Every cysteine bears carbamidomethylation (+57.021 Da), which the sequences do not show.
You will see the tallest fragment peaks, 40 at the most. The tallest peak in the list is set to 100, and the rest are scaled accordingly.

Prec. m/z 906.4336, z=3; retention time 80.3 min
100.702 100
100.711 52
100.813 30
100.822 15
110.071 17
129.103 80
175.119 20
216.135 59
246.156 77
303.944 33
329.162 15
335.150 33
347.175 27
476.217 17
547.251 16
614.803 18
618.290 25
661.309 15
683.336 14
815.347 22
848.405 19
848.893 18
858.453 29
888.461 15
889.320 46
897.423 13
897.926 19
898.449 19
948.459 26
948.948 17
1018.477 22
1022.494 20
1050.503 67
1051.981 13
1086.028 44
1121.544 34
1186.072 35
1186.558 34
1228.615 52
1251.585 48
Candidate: SKMEAAGFTVSGADHPICPVMLGDAR (confidence 0.99)
PTMs: only the fixed ones
Elemental formula: C115H185N33O37S3
Share of listed intensity explained: 56%
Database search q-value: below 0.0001
Protein's organism: Mus musculus
Observed mass: 2716.279 Da
Residues whose order the peaks leave open: S1-K2, G7-F8, S11-D14, P16-I17, P19-D24
Peak annotations: y1 = 175.119, y2 = 246.156, y8 = 858.453, y9 = 1018.477, y11 = 1228.615, y11++ = 614.803, y12++ = 683.336, y16++ = 848.405, y17++ = 897.926, y18++ = 948.459, y20++ = 1050.503, y21++ = 1086.028, y22++ = 1121.544, y23++ = 1186.072, y24++ = 1251.585, b2 = 216.135, b3 = 347.175, b4 = 476.217, b5 = 547.251, b6 = 618.290, b10 = 1022.494, b3-H2O = 329.162, H immonium = 110.071

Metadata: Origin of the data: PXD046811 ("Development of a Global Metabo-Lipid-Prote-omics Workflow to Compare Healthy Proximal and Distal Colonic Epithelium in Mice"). The origin of the sample is Mus musculus. Sample details: genotype: wild type; health: healthy. The proteins were cleaved with trypsin. MS instrument: Q Exactive HF-X | fragmentation: HCD.